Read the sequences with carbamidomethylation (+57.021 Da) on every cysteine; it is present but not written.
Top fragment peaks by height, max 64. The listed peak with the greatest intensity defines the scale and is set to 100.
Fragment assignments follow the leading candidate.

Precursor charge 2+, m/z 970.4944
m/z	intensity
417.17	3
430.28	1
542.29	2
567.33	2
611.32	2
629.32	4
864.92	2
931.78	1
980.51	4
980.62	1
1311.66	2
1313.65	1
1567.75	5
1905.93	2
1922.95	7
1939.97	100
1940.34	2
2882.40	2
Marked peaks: [(430.28, "y4"), (542.29, "b5"), (567.33, "y5"), (611.32, "b6-H2O"), (629.32, "b6"), (980.51, "y9"), (1311.66, "y12"), (1939.97, "precursor")]
Interpretation: VIQSNSPSFPVGCHVVGR - fairly confident, 90%
Mods: only the fixed ones | Calculated monoisotopic mass: 1938.9734 Da | Precursor error: +0.4 ppm | Backbone bonds with an ion: 5 of 17

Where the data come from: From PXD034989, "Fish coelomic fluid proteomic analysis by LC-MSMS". Protein digestion was performed with trypsin. Which instrument? timsTOF Pro.